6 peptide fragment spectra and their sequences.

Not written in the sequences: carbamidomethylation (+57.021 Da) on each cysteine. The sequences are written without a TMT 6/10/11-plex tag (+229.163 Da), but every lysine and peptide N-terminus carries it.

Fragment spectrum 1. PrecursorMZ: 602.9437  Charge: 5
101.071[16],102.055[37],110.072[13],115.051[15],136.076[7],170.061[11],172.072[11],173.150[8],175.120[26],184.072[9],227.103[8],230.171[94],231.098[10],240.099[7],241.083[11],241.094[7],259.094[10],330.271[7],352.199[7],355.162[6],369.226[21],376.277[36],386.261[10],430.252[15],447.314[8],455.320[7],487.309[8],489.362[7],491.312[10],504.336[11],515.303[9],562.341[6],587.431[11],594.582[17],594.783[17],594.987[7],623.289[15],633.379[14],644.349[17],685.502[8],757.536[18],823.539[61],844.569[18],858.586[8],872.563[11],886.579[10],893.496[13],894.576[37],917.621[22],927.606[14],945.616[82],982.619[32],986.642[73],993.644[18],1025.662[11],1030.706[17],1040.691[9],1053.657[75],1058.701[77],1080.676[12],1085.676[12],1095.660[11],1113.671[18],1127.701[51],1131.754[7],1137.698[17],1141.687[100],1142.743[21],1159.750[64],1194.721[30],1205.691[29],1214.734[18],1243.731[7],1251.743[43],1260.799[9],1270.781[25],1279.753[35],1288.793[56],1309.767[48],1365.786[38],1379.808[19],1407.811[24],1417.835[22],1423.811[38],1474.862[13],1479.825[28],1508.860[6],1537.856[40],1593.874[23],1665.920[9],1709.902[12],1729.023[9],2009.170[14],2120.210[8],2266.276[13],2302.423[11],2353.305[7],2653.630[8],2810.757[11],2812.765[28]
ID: KVASTLTEEGGGGGGGGGSVAPKPPR (firm)
Calculated mass: 3009.6816 Da
Bond coverage: 20 of 25
Protein match: Zinc finger protein 384 (ZNF384, Q8TF68)
Identified fragments:
* 102.055 = imm. E
* 172.072 = internal-GGG
* 175.120 = y1
* 230.171 = intact tag
* 352.199 = y3-NH3
* 369.226 = y3
* 587.431 = b1
* 757.536 = b3
* 823.539 = y5
* 844.569 = b4
* 894.576 = y6
* 917.621 = a5
* 927.606 = b5-H2O
* 945.616 = b5
* 993.644 = y7
* 1030.706 = a6
* 1040.691 = b6-H2O
* 1058.701 = b6
* 1080.676 = y8
* 1131.754 = a7
* 1137.698 = y9
* 1159.750 = b7
* 1194.721 = y10
* 1251.743 = y11
* 1260.799 = a8
* 1270.781 = b8-H2O
* 1288.793 = b8
* 1365.786 = y13
* 1417.835 = b9
* 1474.862 = b10
* 1479.825 = y15
* 1593.874 = y17

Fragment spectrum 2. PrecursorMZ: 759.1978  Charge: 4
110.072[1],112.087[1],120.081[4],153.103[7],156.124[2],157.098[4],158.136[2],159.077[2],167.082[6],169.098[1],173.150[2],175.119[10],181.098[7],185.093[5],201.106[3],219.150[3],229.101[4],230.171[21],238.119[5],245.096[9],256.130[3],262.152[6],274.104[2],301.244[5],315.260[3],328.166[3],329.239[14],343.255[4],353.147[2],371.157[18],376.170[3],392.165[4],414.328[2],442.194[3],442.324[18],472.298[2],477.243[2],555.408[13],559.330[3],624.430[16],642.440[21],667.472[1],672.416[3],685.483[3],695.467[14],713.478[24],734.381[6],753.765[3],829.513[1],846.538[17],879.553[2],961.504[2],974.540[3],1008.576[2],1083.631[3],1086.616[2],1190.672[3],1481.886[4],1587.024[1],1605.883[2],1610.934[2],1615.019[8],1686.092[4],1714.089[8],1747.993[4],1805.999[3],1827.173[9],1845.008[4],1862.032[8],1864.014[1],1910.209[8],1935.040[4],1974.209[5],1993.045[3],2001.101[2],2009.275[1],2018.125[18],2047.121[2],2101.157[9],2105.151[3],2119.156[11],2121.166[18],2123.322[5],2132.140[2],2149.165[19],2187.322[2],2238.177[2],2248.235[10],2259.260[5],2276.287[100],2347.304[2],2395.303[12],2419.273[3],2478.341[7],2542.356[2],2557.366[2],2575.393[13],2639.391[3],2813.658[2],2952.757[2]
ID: VQKLSKNEVLM(ox)VNIGSLSTGGR (good)
Calculated mass: 3032.7625 Da
Bond coverage: 10 of 21
Identified fragments:
* 112.087 = imm. R-NH3
* 175.119 = y1
* 230.171 = intact tag
* 301.244 = a1
* 329.239 = b1
* 477.243 = y5
* 734.381 = y8
* 961.504 = y10
* 1587.024 = a8
* 1615.019 = b8
* 1686.092 = a9
* 1714.089 = b9
* 1827.173 = b10
* 1910.209 = b11-CH4SO
* 1974.209 = b11
* 2009.275 = b12-CH4SO
* 2123.322 = b13-CH4SO
* 2187.322 = b13

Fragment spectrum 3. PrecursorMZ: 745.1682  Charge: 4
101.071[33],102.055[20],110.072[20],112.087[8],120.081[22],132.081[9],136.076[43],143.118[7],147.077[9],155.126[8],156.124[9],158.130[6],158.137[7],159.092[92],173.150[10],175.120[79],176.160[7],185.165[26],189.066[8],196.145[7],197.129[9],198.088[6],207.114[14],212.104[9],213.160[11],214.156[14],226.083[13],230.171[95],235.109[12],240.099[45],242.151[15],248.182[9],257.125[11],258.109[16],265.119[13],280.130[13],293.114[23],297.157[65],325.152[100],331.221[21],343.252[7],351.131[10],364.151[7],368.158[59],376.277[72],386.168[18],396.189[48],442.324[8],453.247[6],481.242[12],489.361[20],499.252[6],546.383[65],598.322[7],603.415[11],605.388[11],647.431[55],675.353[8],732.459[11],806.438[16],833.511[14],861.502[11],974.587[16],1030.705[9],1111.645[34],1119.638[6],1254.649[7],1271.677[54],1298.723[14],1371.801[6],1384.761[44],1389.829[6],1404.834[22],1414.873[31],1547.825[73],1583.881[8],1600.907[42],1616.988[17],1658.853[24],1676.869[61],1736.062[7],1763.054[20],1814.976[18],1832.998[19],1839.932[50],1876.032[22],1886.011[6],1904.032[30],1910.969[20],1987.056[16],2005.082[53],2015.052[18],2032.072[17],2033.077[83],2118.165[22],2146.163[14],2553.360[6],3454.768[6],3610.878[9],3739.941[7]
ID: RGSFEVTLLRPDGSSAELWTGIK (good)
Calculated mass: 2976.6439 Da
Bond coverage: 9 of 22
Protein match: Selenoprotein H (SELENOH, Q8IZQ5)
Identified fragments:
* 102.055 = imm. E
* 112.087 = imm. R-NH3
* 120.081 = imm. F
* 159.092 = imm. W
* 230.171 = intact tag
* 364.151 = internal-SFE
* 376.277 = y1
* 489.361 = y2
* 546.383 = y3
* 647.431 = y4
* 806.438 = b5
* 833.511 = y5
* 1119.638 = b8
* 1371.801 = b10-NH3
* 1583.881 = b12-NH3
* 1600.907 = b12
* 1814.976 = b15-NH3
* 1886.011 = b16-NH3
* 2015.052 = b17-NH3
* 2032.072 = b17

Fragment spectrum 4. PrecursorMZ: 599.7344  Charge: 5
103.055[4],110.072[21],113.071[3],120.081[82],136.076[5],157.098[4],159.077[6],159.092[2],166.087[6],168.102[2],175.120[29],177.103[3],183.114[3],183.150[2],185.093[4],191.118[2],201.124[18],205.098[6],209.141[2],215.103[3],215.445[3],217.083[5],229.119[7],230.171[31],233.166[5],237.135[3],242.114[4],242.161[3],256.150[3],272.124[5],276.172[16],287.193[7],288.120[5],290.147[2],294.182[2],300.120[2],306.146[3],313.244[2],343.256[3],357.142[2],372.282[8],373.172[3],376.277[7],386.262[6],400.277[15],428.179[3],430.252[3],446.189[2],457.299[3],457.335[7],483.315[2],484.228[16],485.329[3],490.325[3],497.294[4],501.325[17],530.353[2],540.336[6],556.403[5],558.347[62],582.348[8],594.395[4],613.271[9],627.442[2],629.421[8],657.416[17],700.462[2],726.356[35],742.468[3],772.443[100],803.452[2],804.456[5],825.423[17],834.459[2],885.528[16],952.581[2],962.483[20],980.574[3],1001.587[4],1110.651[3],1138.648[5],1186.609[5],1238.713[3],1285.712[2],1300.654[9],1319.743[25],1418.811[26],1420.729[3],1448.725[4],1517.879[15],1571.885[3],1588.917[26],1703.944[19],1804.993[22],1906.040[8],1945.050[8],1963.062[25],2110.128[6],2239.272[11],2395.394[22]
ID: GITGVDLFGTTDAVVKHVLEGHDR (firm)
Calculated mass: 2993.6340 Da
Bond coverage: 22 of 23
Protein match: Coatomer subunit alpha (COPA, P53621)
Identified fragments:
* 110.072 = imm. H
* 120.081 = imm. F
* 157.098 = internal-GV
* 159.077 = internal-TG
* 175.120 = y1
* 201.124 = internal-DL-CO
* 205.098 = y5+++
* 209.141 = internal-HV-CO
* 215.103 = internal-VD
* 217.083 = internal-TD
* 229.119 = internal-DL
* 230.171 = intact tag
* 237.135 = internal-HV
* 272.124 = internal-GVD
* 287.193 = b1
* 288.120 = internal-TDA
* 290.147 = y2
* 306.146 = internal-FGT
* 372.282 = a2
* 373.172 = internal-TGVD
* 400.277 = b2
* 457.335 = internal-VK
* 483.315 = b3-H2O
* 484.228 = y4
* 501.325 = b3
* 530.353 = a4
* 540.336 = b4-H2O
* 556.403 = internal-VVK
* 558.347 = b4
* 594.395 = internal-VKH
* 613.271 = y5
* 627.442 = internal-AVVK
* 629.421 = a5
* 657.416 = b5
* 726.356 = y6
* 772.443 = b6
* 825.423 = y7
* 885.528 = b7
* 962.483 = y8
* 1319.743 = y9
* 1418.811 = y10
* 1517.879 = y11
* 1571.885 = y12-NH3
* 1588.917 = y12
* 1703.944 = y13
* 1804.993 = y14
* 1906.040 = y15
* 1945.050 = y16-H2O
* 1963.062 = y16
* 2110.128 = y17

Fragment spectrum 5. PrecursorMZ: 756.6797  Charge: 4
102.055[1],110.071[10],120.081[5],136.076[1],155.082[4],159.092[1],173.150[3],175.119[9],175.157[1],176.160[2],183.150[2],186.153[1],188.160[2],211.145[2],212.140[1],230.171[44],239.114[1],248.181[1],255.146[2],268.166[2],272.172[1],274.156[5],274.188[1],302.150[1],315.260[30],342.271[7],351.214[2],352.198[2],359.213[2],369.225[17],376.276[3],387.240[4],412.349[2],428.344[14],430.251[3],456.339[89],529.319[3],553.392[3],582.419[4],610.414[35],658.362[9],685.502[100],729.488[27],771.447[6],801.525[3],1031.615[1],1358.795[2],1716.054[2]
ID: EAVELPLTHFELYKQIGIDPPR (good)
Calculated mass: 3022.6897 Da
Bond coverage: 8 of 21
Protein match: 26S proteasome regulatory subunit 6B (PSMC4, P43686)
Identified fragments:
* 102.055 = imm. E
* 110.071 = imm. H
* 120.081 = imm. F
* 136.076 = imm. Y
* 175.119 = y1
* 230.171 = intact tag
* 255.146 = y2-NH3
* 272.172 = y2
* 351.214 = y3-H2O
* 352.198 = y3-NH3
* 359.213 = b1
* 369.225 = y3
* 430.251 = b2
* 529.319 = b3
* 658.362 = b4
* 771.447 = b5

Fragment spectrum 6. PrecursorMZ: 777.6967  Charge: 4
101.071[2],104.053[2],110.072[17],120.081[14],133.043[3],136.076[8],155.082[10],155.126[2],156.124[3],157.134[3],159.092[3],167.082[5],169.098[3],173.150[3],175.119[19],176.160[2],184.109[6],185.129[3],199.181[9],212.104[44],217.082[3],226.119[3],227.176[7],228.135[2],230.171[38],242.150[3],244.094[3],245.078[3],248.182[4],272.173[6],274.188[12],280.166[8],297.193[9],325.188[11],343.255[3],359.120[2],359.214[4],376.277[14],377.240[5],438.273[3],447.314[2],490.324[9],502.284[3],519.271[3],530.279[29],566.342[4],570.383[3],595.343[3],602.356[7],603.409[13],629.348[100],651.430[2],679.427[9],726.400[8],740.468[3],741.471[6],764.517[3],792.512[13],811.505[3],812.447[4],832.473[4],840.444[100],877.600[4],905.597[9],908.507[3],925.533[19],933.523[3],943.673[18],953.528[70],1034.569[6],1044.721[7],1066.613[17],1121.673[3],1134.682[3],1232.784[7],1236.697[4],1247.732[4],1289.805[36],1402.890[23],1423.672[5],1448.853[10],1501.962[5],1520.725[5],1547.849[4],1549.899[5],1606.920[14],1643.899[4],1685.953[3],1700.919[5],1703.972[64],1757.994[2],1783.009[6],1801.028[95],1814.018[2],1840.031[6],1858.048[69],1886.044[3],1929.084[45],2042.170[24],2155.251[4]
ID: EGNVPNIIIAGPPGTGKTTSILCLAR (firm)
Calculated mass: 3106.7578 Da
Bond coverage: 19 of 25
Protein match: Replication factor C subunit 2 (RFC2, P35250)
Identified fragments:
* 133.043 = imm. C(cam)
* 155.082 = internal-GP
* 157.134 = internal-IA-CO
* 175.119 = y1
* 184.109 = internal-PN-CO
* 185.129 = internal-IA
* 199.181 = internal-II-CO
* 212.104 = internal-PN
* 226.119 = internal-AGP
* 227.176 = internal-II
* 228.135 = internal-NI
* 230.171 = intact tag
* 242.150 = internal-IAG
* 325.188 = internal-PNI
* 359.214 = b1
* 438.273 = internal-PNII
* 502.284 = a3
* 519.271 = y4
* 530.279 = b3
* 629.348 = b4
* 726.400 = b5
* 812.447 = a6
* 832.473 = y7
* 840.444 = b6
* 925.533 = a7
* 933.523 = y8
* 953.528 = b7
* 1034.569 = y9
* 1066.613 = b8
* 1134.682 = y20++
* 1448.853 = y11
* 1549.899 = y12
* 1606.920 = y13
* 1685.953 = y14-H2O
* 1703.972 = y14
* 1783.009 = y15-H2O
* 1801.028 = y15
* 1840.031 = y16-H2O
* 1858.048 = y16
* 1929.084 = y17
* 2042.170 = y18
* 2155.251 = y19

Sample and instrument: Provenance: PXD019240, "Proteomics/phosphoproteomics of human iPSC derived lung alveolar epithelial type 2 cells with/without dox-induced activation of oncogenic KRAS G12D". The sample under study is from Homo sapiens. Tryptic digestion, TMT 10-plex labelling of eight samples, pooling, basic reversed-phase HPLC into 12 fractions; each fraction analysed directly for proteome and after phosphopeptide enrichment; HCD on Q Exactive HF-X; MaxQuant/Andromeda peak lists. Proteins were subjected to digestion with trypsin. Acquired on Q Exactive HF-X. Fragment peaks have been charge-reduced to 1+ wherever their charge could be determined.